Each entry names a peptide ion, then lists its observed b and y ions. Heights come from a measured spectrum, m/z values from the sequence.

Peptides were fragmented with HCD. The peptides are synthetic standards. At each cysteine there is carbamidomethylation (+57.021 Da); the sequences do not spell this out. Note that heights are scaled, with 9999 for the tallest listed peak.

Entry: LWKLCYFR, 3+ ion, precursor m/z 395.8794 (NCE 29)
mz = 175.119 | h = 900 | assignment = y1
mz = 300.171 | h = 100 | assignment = b2
mz = 322.187 | h = 600 | assignment = y2
mz = 428.266 | h = 500 | assignment = b3
mz = 443.734 | h = 3100 | assignment = y6^2
mz = 485.251 | h = 1200 | assignment = y3
mz = 536.773 | h = 1200 | assignment = y7^2
mz = 645.281 | h = 4099 | assignment = y4
mz = 758.365 | h = 9999 | assignment = y5
mz = 886.460 | h = 1700 | assignment = y6

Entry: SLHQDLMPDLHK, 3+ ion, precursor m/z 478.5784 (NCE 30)
mz = 147.113 | h = 600 | assignment = y1
mz = 201.123 | h = 400 | assignment = b2
mz = 284.172 | h = 1400 | assignment = y2
mz = 291.138 | h = 700 | assignment = b5^2
mz = 305.171 | h = 2900 | assignment = y5^2
mz = 338.182 | h = 900 | assignment = b3
mz = 347.680 | h = 200 | assignment = b6^2
mz = 370.692 | h = 200 | assignment = y6^2
mz = 397.256 | h = 1600 | assignment = y3
mz = 466.241 | h = 500 | assignment = b4
mz = 512.283 | h = 900 | assignment = y4
mz = 581.268 | h = 5000 | assignment = b5
mz = 609.336 | h = 9999 | assignment = y5
mz = 617.306 | h = 200 | assignment = y10^2
mz = 694.352 | h = 7299 | assignment = b6
mz = 740.376 | h = 800 | assignment = y6
mz = 825.392 | h = 600 | assignment = b7

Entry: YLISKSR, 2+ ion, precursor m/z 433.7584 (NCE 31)
mz = 175.119 | h = 400 | assignment = y1
mz = 239.143 | h = 200 | assignment = y4^2
mz = 262.151 | h = 400 | assignment = y2
mz = 277.155 | h = 2900 | assignment = b2
mz = 295.685 | h = 1600 | assignment = y5^2
mz = 352.227 | h = 1500 | assignment = y6^2
mz = 390.246 | h = 800 | assignment = y3
mz = 477.271 | h = 6401 | assignment = b4
mz = 590.362 | h = 9999 | assignment = y5
mz = 703.446 | h = 1400 | assignment = y6

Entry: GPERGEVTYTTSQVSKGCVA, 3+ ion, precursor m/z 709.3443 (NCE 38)
mz = 155.081 | h = 700 | assignment = b2
mz = 189.123 | h = 3798 | assignment = y2
mz = 284.124 | h = 300 | assignment = b3
mz = 363.182 | h = 400 | assignment = b7^2
mz = 406.175 | h = 500 | assignment = y4
mz = 413.706 | h = 2300 | assignment = b8^2
mz = 440.225 | h = 2500 | assignment = b4
mz = 495.238 | h = 1400 | assignment = b9^2
mz = 534.270 | h = 5497 | assignment = y5
mz = 545.762 | h = 1000 | assignment = b10^2
mz = 621.302 | h = 9599 | assignment = y6
mz = 626.289 | h = 8500 | assignment = b6
mz = 701.338 | h = 900 | assignment = y13^2
mz = 720.371 | h = 5400 | assignment = y7
mz = 725.358 | h = 7900 | assignment = b7
mz = 826.405 | h = 9999 | assignment = b8
mz = 848.429 | h = 1300 | assignment = y8
mz = 889.439 | h = 700 | assignment = b17^2
mz = 935.461 | h = 1999 | assignment = y9
mz = 969.455 | h = 700 | assignment = b18^2
mz = 989.469 | h = 6601 | assignment = b9
mz = 1036.509 | h = 1000 | assignment = y10
mz = 1090.516 | h = 2400 | assignment = b10
mz = 1191.564 | h = 700 | assignment = b11
mz = 1278.596 | h = 1100 | assignment = b12
mz = 1406.655 | h = 800 | assignment = b13
mz = 1505.723 | h = 600 | assignment = b14

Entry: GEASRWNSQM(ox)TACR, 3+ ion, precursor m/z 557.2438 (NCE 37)
mz = 175.119 | h = 3593 | assignment = y1
mz = 187.071 | h = 9999 | assignment = b2
mz = 258.108 | h = 937 | assignment = b3
mz = 335.150 | h = 2656 | assignment = y2
mz = 406.187 | h = 6093 | assignment = y3
mz = 444.702 | h = 469 | assignment = b8^2
mz = 501.242 | h = 2344 | assignment = b5
mz = 507.234 | h = 9843 | assignment = y4
mz = 654.270 | h = 4687 | assignment = y5
mz = 663.296 | h = 469 | assignment = y10^2
mz = 668.291 | h = 312 | assignment = b12^2
mz = 706.812 | h = 1875 | assignment = y11^2
mz = 742.330 | h = 5000 | assignment = y12^2
mz = 782.328 | h = 781 | assignment = y6
mz = 801.364 | h = 3281 | assignment = b7
mz = 869.360 | h = 781 | assignment = y7
mz = 888.396 | h = 1719 | assignment = b8
mz = 983.403 | h = 312 | assignment = y8
mz = 1016.454 | h = 1250 | assignment = b9

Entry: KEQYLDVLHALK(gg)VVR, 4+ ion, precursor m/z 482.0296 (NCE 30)
mz = 175.119 | h = 1000 | assignment = y1
mz = 258.145 | h = 600 | assignment = b2
mz = 274.187 | h = 900 | assignment = y2
mz = 373.256 | h = 1200 | assignment = y3
mz = 386.203 | h = 1600 | assignment = b3
mz = 468.791 | h = 3300 | assignment = y7^2
mz = 525.333 | h = 2800 | assignment = y8^2
mz = 549.267 | h = 7001 | assignment = b4
mz = 563.798 | h = 300 | assignment = b9^2
mz = 574.867 | h = 1500 | assignment = y9^2
mz = 599.317 | h = 200 | assignment = b10^2
mz = 615.394 | h = 900 | assignment = y4
mz = 632.380 | h = 9999 | assignment = y10^2
mz = 655.859 | h = 300 | assignment = b11^2
mz = 662.351 | h = 600 | assignment = b5
mz = 688.922 | h = 800 | assignment = y11^2
mz = 728.478 | h = 1000 | assignment = y5
mz = 777.378 | h = 1400 | assignment = b6
mz = 799.515 | h = 2500 | assignment = y6
mz = 876.446 | h = 300 | assignment = b7
mz = 936.574 | h = 1200 | assignment = y7

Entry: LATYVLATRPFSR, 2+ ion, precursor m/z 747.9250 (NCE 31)
mz = 175.119 | h = 9999 | assignment = y1
mz = 185.128 | h = 4199 | assignment = b2
mz = 262.151 | h = 1000 | assignment = y2
mz = 286.176 | h = 5200 | assignment = b3
mz = 382.214 | h = 300 | assignment = y6^2
mz = 417.733 | h = 900 | assignment = y7^2
mz = 449.239 | h = 2800 | assignment = b4
mz = 474.275 | h = 1200 | assignment = y8^2
mz = 506.272 | h = 7597 | assignment = y4
mz = 523.809 | h = 900 | assignment = y9^2
mz = 548.308 | h = 3200 | assignment = b5
mz = 605.341 | h = 2500 | assignment = y10^2
mz = 617.353 | h = 500 | assignment = b11^2
mz = 655.864 | h = 4499 | assignment = y11^2
mz = 661.392 | h = 1100 | assignment = b6
mz = 662.373 | h = 600 | assignment = y5
mz = 691.383 | h = 3100 | assignment = y12^2
mz = 732.429 | h = 900 | assignment = b7
mz = 763.421 | h = 1200 | assignment = y6
mz = 834.458 | h = 2099 | assignment = y7
mz = 947.542 | h = 1999 | assignment = y8
mz = 989.578 | h = 3701 | assignment = b9
mz = 1046.611 | h = 1000 | assignment = y9
mz = 1209.674 | h = 500 | assignment = y10
mz = 1233.699 | h = 400 | assignment = b11
mz = 1320.731 | h = 2400 | assignment = b12

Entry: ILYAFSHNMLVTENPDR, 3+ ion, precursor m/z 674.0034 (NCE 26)
mz = 175.119 | h = 500 | assignment = y1
mz = 227.175 | h = 2500 | assignment = b2
mz = 290.146 | h = 100 | assignment = y2
mz = 366.170 | h = 200 | assignment = y6^2
mz = 387.199 | h = 1000 | assignment = y3
mz = 390.239 | h = 400 | assignment = b3
mz = 415.704 | h = 200 | assignment = y7^2
mz = 473.743 | h = 400 | assignment = b8^2
mz = 501.242 | h = 2199 | assignment = y4
mz = 539.263 | h = 700 | assignment = b9^2
mz = 630.284 | h = 1200 | assignment = y5
mz = 663.317 | h = 500 | assignment = y11^2
mz = 706.833 | h = 600 | assignment = y12^2
mz = 731.332 | h = 5097 | assignment = y6
mz = 780.367 | h = 1200 | assignment = y13^2
mz = 815.886 | h = 1999 | assignment = y14^2
mz = 830.400 | h = 3300 | assignment = y7
mz = 897.417 | h = 9999 | assignment = y15^2
mz = 943.484 | h = 600 | assignment = y8
mz = 946.478 | h = 1100 | assignment = b8
mz = 953.959 | h = 1600 | assignment = y16^2
mz = 1074.525 | h = 200 | assignment = y9
mz = 1077.519 | h = 1899 | assignment = b9
mz = 1188.568 | h = 400 | assignment = y10
mz = 1190.603 | h = 1400 | assignment = b10
mz = 1289.671 | h = 400 | assignment = b11

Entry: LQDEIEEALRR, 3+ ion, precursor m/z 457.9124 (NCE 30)
mz = 175.119 | h = 600 | assignment = y1
mz = 242.150 | h = 600 | assignment = b2
mz = 258.174 | h = 200 | assignment = y4^2
mz = 322.696 | h = 400 | assignment = y5^2
mz = 387.217 | h = 500 | assignment = y6^2
mz = 443.759 | h = 1000 | assignment = y7^2
mz = 508.280 | h = 1899 | assignment = y8^2
mz = 515.341 | h = 100 | assignment = y4
mz = 565.794 | h = 9999 | assignment = y9^2
mz = 629.823 | h = 3999 | assignment = y10^2
mz = 644.384 | h = 100 | assignment = y5
mz = 773.426 | h = 100 | assignment = y6